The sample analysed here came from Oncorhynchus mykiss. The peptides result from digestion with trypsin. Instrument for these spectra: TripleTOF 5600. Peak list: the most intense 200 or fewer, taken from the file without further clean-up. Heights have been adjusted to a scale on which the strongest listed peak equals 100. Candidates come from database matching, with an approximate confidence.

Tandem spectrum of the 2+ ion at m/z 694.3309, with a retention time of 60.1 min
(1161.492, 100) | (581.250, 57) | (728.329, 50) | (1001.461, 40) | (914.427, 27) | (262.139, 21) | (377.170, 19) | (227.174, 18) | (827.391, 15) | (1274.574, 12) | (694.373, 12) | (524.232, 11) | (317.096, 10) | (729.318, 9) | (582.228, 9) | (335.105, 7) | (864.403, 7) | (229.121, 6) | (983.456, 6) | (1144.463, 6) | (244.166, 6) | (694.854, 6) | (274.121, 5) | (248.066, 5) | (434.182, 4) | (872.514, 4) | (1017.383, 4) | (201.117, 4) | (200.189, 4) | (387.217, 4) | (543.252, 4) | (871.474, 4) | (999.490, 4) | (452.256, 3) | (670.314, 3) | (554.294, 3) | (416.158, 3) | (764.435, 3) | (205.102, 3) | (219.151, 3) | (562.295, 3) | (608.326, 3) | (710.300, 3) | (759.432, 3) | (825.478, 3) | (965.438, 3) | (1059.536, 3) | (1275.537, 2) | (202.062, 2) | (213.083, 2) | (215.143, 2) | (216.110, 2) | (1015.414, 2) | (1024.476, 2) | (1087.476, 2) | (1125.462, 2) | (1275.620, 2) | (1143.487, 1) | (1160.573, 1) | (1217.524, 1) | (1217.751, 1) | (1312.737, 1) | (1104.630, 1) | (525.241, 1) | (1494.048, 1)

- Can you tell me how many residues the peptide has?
  The peptide is 12 residues long.

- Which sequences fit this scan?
  IIC(+57.02)SSVFGFDDK, probability 0.99

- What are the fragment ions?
  227.174: b2; 262.139: y2; 274.121: int. IC(+57.02); 335.105: int. C(+57.02)SS; 377.170: y3; 524.232: y4; 525.241: y4 iso1; 543.252: b5-H2O; 581.250: y5; 710.300: y6-H2O; 728.329: y6; 827.391: y7; 914.427: y8; 983.456: y9-H2O; 1001.461: y9; 1143.487: y10-H2O; 1144.463: y10-NH3; 1161.492: y10; 1274.574: y11